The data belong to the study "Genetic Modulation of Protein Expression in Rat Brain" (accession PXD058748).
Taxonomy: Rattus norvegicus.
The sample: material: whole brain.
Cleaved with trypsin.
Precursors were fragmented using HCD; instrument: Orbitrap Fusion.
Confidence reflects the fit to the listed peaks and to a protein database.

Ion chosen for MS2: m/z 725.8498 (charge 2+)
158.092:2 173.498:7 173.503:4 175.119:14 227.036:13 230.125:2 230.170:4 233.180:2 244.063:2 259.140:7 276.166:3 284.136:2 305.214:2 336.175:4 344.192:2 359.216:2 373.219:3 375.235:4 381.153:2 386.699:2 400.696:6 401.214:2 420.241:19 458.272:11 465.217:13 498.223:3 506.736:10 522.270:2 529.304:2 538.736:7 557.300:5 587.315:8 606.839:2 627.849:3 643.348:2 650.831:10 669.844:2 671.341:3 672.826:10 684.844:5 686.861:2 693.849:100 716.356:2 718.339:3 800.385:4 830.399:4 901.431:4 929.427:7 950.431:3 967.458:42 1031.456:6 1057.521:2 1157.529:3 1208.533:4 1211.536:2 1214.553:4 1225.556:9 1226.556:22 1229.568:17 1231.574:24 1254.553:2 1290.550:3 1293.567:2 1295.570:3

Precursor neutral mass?
Taking the proton mass 1.00728 off the m/z and then multiplying by 2 gives 1449.685 Da.

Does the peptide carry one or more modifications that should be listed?
Yes, list a TMTpro tag on the N-terminus and oxidation on M6.

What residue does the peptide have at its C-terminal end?
Residue: arginine (R).

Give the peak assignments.
mz,ion
158.092,y1-NH3
175.119,y1
259.140,y2-NH3
276.166,y2
305.214,cleaved tag
375.235,y3
381.153,int(HNE)
400.696,b4++
420.241,b1
458.272,y4-CH4SO
465.217,b5++
522.270,y4
529.304,a2
538.736,b6++
557.300,b2
587.315,y5-CH4SO
643.348,a3
671.341,b3
693.849,precursor-CH4SO++
716.356,y6-CH4SO
800.385,b4
830.399,y7-CH4SO
901.431,a5
929.427,b5
967.458,y8-CH4SO
1031.456,y8
1157.529,b7-H2O

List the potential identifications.
[+304.2071]-DHNEEM[+15.9949]VTR
Probability correct: 99%
Close rivals: none found

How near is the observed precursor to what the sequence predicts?
Since the calculated m/z is 725.8494, the error works out to +0.5 ppm.